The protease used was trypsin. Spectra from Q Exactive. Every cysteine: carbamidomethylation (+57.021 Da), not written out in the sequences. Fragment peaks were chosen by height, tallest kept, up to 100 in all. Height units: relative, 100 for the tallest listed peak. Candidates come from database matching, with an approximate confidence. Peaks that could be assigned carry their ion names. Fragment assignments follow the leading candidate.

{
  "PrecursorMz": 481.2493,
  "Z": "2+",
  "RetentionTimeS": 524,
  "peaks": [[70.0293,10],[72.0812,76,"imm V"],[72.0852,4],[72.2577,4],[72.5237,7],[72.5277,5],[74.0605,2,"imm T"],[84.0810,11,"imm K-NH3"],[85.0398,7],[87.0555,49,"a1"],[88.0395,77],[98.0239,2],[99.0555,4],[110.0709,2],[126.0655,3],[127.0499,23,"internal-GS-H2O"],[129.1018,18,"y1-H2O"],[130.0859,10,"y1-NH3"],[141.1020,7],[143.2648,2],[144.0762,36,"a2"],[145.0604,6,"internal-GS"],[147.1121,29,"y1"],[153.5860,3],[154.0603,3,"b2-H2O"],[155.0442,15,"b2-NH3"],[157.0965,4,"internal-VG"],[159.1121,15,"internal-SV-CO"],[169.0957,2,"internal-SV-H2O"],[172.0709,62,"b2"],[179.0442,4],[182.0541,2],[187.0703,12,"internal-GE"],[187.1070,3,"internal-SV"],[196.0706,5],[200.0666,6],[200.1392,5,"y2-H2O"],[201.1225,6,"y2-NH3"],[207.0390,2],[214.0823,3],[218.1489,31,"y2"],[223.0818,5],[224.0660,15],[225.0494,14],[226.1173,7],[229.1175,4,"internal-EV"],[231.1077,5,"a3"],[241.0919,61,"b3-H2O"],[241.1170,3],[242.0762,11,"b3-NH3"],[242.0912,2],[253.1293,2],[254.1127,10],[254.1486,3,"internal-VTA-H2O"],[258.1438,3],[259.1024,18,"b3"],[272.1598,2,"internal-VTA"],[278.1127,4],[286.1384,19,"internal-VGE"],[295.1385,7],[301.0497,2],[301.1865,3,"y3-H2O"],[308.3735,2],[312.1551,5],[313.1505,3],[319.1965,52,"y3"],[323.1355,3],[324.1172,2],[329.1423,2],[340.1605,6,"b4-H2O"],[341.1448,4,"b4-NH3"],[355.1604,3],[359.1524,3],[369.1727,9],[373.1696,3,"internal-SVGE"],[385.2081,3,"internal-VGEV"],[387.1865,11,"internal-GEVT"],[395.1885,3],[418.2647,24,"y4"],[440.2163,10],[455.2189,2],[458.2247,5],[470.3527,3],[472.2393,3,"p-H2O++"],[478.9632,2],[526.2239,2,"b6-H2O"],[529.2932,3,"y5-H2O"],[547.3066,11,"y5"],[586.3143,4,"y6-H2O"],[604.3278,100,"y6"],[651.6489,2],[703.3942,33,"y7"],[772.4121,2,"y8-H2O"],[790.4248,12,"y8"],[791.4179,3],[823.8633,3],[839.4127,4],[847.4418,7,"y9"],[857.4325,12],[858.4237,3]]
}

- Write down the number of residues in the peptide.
  Peptide length = 10 residues.

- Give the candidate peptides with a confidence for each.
  NGSVGEVTAK, probability 0.99

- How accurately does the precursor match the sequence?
  The computed m/z is 481.2511; the error is therefore -3.7 ppm.